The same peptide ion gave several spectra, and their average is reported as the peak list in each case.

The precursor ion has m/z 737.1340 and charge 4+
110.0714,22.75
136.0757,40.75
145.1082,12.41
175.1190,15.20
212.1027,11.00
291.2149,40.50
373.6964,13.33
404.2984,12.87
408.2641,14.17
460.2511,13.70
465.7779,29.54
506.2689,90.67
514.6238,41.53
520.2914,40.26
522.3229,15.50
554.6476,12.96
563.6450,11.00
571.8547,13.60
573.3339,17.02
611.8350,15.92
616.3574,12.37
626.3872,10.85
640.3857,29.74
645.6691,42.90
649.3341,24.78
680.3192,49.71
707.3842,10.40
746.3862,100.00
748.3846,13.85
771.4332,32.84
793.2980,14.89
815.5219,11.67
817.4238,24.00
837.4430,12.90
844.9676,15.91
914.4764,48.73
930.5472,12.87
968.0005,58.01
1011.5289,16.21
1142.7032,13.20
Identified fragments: y6 at 746.3862, y9²⁺ at 506.2689, b14²⁺ at 968.0005, y8 at 914.4764, b14³⁺ at 645.6691, b11³⁺ at 514.6238, y4 at 520.2914, b11²⁺ at 771.4332, b9²⁺ at 640.3857, b6²⁺ at 465.7779, y5 at 649.3341, y7 at 817.4238, Imm-H at 110.0714, y9 at 1011.5289, b12²⁺ at 844.9676, b7²⁺ at 522.3229, y1 at 175.1190, b5²⁺ at 408.2641, b8²⁺ at 571.8547, y6²⁺ at 373.6964, b8 at 1142.7032, b6 at 930.5472, tag ion at 145.1082, b5 at 815.5219, b12³⁺ at 563.6450
Call: [iTRAQ4plex]-K[iTRAQ4plex]LGIDDLVHFDFMDPPAPETLMR [0.99]
Modified residues: an iTRAQ 4-plex tag on the N-terminus and an iTRAQ 4-plex tag on K1
Elemental formula: C128[13C]6H209N31[15N]2O37S2
Calculated monoisotopic mass: 2944.5071 Da

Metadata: The sample material stems from Plasmodium falciparum. Frag. method: HCD.